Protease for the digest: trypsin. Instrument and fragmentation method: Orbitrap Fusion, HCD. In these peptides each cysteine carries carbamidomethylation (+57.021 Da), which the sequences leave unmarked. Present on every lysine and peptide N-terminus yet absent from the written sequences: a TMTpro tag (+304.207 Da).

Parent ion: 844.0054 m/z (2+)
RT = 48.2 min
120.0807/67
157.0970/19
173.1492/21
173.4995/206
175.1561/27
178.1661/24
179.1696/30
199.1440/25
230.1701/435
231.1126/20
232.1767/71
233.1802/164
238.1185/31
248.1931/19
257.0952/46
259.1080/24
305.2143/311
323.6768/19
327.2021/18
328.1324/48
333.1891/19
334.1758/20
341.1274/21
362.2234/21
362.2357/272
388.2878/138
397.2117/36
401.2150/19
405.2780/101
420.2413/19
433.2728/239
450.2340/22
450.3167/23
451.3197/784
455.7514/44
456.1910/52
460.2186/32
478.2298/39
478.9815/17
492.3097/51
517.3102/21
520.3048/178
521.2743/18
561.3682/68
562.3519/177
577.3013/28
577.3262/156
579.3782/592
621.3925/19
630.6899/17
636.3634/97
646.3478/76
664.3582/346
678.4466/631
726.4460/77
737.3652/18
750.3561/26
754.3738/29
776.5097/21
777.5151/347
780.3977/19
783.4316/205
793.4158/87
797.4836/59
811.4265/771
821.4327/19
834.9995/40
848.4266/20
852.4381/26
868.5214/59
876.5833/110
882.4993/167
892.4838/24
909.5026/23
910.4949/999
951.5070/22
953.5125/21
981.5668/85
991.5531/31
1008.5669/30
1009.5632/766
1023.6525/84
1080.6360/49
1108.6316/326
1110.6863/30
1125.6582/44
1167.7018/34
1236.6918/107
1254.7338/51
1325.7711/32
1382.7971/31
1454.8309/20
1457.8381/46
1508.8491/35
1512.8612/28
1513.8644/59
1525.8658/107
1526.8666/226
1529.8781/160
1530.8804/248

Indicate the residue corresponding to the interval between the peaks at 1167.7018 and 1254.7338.
It works out to 87.0320, which fits serine (S) (residue mass 87.0320).

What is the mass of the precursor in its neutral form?
It is 1685.996 Da, since (m/z − 1.00728) × 2 gives that value.

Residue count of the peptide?
It contains 11 residues.

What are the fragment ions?
- immonium F, 120.0807
- internal-VV, 199.1440
- intact tag, 305.2143
- internal-VVQ, 327.2021
- internal-SFV, 334.1758
- b1, 362.2357
- a2, 405.2780
- b2, 433.2728
- y1, 451.3197
- a3, 492.3097
- b3, 520.3048
- y2-H2O, 561.3682
- y2-NH3, 562.3519
- b4, 577.3262
- y2, 579.3782
- a5, 636.3634
- b5-H2O, 646.3478
- b5, 664.3582
- y3, 678.4466
- y4, 777.5151
- a6, 783.4316
- b6-H2O, 793.4158
- b6, 811.4265
- parent-H2O++, 834.9995
- y5, 876.5833
- a7, 882.4993
- b7-H2O, 892.4838
- b7, 910.4949
- a8, 981.5668
- b8-H2O, 991.5531
- b8, 1009.5632
- y6, 1023.6525
- a9, 1080.6360
- b9, 1108.6316
- y7, 1110.6863
- y8, 1167.7018
- b10, 1236.6918
- y9, 1254.7338
- y10, 1325.7711

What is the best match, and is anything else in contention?
1) GASGSFVVVQK (near certain)